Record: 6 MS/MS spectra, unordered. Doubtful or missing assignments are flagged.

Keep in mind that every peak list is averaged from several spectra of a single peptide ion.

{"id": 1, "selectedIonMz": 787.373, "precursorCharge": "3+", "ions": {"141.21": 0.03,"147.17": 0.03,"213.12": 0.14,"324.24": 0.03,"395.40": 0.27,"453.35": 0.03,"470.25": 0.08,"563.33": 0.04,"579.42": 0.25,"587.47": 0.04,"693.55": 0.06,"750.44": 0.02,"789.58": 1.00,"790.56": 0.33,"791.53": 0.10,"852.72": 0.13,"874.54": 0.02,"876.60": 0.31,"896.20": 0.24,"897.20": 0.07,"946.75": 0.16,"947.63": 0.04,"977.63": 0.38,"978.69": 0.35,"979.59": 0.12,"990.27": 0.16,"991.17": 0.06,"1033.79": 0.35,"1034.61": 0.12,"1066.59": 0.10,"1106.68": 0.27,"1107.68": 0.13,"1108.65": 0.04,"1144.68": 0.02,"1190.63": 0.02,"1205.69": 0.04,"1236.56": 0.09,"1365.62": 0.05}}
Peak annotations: 579.42 y4, 789.58 y6, 395.40 y6^2+, 876.60 y7, 977.63 y8, 1106.68 y9, 1205.69 y10, 213.12 b2-18, 1236.56 b12-18, 1365.62 b13-18, 790.56 y6 isotope, 1107.68 y9 isotope
ID: ETSSTSGM(+15.99)RDSVETSPLLQYR (confidence 90%)

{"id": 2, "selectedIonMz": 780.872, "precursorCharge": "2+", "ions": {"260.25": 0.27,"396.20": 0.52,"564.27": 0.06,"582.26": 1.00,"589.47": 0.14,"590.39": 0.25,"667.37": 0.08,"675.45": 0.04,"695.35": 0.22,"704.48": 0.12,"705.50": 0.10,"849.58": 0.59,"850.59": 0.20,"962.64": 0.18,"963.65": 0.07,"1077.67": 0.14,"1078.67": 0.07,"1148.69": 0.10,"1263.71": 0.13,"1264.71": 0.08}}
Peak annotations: 260.25 y2, 589.47 y5, 849.58 y7, 962.64 y8, 1077.67 y9, 1148.69 y10, 1263.71 y11, 582.26 b5-17, 695.35 b6-17, 396.20 b7-18^2+ or b3-17, 850.59 y7 isotope, 963.65 y8 isotope, 1078.67 y9 isotope, 1264.71 y11 isotope
ID: C(+57.02)HDADLPYTIDLK (confidence 99%)

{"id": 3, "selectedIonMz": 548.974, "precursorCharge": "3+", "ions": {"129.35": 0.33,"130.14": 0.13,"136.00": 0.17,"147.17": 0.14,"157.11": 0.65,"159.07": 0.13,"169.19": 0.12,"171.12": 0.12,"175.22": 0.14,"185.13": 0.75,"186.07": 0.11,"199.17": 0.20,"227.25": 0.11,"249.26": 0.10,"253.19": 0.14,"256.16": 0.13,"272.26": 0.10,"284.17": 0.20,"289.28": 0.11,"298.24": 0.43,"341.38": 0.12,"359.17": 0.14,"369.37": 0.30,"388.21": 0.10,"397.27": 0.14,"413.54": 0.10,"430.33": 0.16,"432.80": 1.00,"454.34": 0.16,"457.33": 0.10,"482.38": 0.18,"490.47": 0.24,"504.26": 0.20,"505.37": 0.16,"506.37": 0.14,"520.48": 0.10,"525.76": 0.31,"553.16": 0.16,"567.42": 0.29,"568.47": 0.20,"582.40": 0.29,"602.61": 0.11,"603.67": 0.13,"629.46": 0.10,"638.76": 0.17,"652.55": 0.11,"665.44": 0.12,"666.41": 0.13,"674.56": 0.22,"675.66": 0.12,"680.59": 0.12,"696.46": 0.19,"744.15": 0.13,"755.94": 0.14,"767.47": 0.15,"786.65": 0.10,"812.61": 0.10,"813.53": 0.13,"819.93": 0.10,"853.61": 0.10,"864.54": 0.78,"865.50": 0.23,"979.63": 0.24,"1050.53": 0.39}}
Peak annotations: 175.22 y1, 272.26 y2, 359.17 y3, 430.33 y4, 567.42 y5, 696.46 y6, 767.47 y7, 864.54 y8, 432.80 y8^2+, 979.63 y9, 490.47 y9^2+, 1050.53 y10, 582.40 y11^2+, 674.56 y13^2+, 185.13 b2, 298.24 b3, 369.37 b4, 482.38 b5, 157.11 y1-18 or a2, 341.38 a4 or y3-18, 525.76 y10^2+ or y15^3+, 865.50 y8 isotope
ID: ALLALLADPAEHASPR (confidence 99%)

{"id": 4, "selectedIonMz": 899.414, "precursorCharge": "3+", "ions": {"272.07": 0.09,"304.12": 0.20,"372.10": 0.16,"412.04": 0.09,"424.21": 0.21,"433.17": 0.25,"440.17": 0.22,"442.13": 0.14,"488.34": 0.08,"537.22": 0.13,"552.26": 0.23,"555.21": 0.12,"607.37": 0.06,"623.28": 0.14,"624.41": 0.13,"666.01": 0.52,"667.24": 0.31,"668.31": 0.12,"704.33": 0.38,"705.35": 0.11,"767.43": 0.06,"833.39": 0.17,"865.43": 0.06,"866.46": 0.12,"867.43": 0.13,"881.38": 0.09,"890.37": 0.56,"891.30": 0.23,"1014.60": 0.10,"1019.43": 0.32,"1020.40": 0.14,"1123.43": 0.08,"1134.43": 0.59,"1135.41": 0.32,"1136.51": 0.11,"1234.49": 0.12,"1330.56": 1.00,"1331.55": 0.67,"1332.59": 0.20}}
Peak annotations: 304.12 y2, 433.17 y3, 704.33 y6, 833.39 y7, 890.37 y8, 1019.43 y9, 1134.43 y10, 1330.56 y12, 666.01 y12^2+, 440.17 b4, 555.21 b5, 867.43 b8, 537.22 b5-18, 1123.43 b21-18^2+, 705.35 y6 isotope, 891.30 y8 isotope, 1020.40 y9 isotope, 1135.41 y10 isotope, 1331.55 y12 isotope
ID: DQPVN(+0.98)IQAQNQEPVDEGEATVEER (confidence 50%); alternatively DQ(+0.98)PVNIQAQNQEPVDEGEATVEER (confidence 15%); alternatively DQPVNIQ(+0.98)AQNQEPVDEGEATVEER (confidence 10%); alternatively DQPVNIQAQN(+0.98)QEPVDEGEATVEER (confidence 10%)
Positional isomers that this scan does not fully resolve.

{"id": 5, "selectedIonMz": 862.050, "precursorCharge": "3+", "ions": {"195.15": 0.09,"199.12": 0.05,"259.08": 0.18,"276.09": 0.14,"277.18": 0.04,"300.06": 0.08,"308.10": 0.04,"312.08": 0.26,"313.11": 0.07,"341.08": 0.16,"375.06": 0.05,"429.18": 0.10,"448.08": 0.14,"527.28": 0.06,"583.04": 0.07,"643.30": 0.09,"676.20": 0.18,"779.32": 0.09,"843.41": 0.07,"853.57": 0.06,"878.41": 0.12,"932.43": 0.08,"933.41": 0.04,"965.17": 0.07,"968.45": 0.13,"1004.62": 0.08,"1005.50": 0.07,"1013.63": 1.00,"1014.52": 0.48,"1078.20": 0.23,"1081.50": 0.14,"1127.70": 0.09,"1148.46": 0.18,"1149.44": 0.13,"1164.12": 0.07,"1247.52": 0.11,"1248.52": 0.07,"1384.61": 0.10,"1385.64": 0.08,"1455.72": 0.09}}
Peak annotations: 276.09 y2, 448.08 y4, 932.43 y9, 1148.46 y11, 1247.52 y12, 1384.61 y13, 1455.72 y14, 1013.63 y19^2+, 259.08 b2, 429.18 b4, 312.08 b3-18, 853.57 b16-18^2+, 933.41 y9 isotope, 1149.44 y11 isotope, 1248.52 y12 isotope, 1385.64 y13 isotope
ID: EEAVEPQ(+0.98)DMVAHVSEANGELGDEK (confidence 80%); alternatively EEAVEPQDMVAHVSEAN(+0.98)GELGDEK (confidence 15%)
Positional isomers that this scan does not fully resolve.

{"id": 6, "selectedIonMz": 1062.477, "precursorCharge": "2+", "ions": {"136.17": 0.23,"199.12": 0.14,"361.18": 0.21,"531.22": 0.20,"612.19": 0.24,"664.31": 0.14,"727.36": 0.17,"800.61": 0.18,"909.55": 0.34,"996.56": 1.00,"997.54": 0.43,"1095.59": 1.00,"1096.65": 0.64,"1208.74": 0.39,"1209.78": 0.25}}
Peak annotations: 361.18 y3, 909.55 y8, 996.56 y9, 1095.59 y10, 1208.74 y11, 531.22 b5, 727.36 b7-18, 997.54 y9 isotope, 1096.65 y10 isotope, 1209.78 y11 isotope
ID: EGDNDDVGNIVSSSNIFADR (confidence 90%)

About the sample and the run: Sample from Zea mays. Acquired with HCD fragmentation. Fragments were measured at unit resolution, so match them within 0.5 m/z.